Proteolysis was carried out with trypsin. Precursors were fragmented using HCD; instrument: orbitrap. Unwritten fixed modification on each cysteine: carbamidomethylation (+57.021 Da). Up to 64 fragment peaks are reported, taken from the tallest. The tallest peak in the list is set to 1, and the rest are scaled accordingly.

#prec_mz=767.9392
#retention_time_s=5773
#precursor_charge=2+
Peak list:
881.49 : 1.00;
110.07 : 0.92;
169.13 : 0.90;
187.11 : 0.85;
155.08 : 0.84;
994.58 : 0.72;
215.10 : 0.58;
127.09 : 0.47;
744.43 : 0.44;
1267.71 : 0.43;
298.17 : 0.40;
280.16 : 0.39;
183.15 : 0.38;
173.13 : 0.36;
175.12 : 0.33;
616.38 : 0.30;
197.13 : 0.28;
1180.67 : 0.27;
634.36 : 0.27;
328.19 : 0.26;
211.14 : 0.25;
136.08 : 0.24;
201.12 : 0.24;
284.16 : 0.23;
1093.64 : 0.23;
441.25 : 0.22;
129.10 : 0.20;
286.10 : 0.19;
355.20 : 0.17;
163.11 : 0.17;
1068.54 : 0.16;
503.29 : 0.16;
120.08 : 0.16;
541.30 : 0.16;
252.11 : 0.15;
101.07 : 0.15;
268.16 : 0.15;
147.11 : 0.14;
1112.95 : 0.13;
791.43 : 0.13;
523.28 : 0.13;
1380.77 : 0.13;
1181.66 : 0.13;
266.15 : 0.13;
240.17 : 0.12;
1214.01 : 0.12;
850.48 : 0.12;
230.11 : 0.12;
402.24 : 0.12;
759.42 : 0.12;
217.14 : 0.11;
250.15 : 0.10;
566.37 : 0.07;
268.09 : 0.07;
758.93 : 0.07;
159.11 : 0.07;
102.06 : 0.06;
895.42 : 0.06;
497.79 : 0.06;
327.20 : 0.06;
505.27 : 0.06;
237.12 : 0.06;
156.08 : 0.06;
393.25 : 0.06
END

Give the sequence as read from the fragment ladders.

For precursor m/z 767.9392 and charge 2+: neutral mass 1533.864 Da.

Here is the y series, read from the C-terminus and starting from water plus a proton (19.018):
y1 175.12: +156.10 = R
y 402.24: +227.12 = possibly A + R, or L/I + N, or Q + V
y 503.29: +101.05 = T
y 616.38: +113.09 = L/I
y 744.43: +128.05 = Q
y 881.49: +137.06 = H
y 994.58: +113.09 = L/I
y 1093.64: +99.06 = V
y 1180.67: +87.03 = S
y 1267.71: +87.04 = S
Remaining mass between the last y ion and MH+: 267.16 = a gap (residues unknown)

Reading the b ions from the N-terminus, with a proton (1.007) as the start:
b2 155.08: +154.07 = possibly G + P
b3 268.16: +113.08 = L/I
b4 355.20: +87.04 = S
b6 541.30: +186.10 = possibly S + V
b8 791.43: +250.13 = possibly H + L/I

So far the sequence reads <gap 154.07>LSSVLHQLT<gap 227.12>R, with masses in place of the unread parts. L = Leu or Ile.

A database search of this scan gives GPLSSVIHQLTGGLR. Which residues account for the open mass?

- GP: calculated 154.074, observed 154.07
- GGL: calculated 227.127, observed 227.12
Whole peptide: calculated 1533.863 Da, measured 1533.864.

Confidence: firm, 99%
Assignments:
101.07 → Imm-Q
110.07 → Imm-H
127.09 → a2+
155.08 → b2+
159.11 → int. SV-CO
173.13 → int. LS-CO
175.12 → y1+
183.15 → int. PL-CO
187.11 → int. SV
201.12 → int. LS
211.14 → int. PL
240.17 → a3+
250.15 → b3-H2O+
268.16 → b3+
280.16 → int. PLS-H2O
298.17 → int. PLS
327.20 → a4+
355.20 → b4+
402.24 → y4+
441.25 → y8++
497.79 → y9++
503.29 → y5+
523.28 → b6-H2O+
541.30 → b6+
616.38 → y6+
634.36 → y12++
744.43 → y7+
758.93 → precursor-H2O++
759.42 → precursor-NH3++
791.43 → b8+
881.49 → y8+
994.58 → y9+
1093.64 → y10+
1180.67 → y11+
1267.71 → y12+
1380.77 → y13+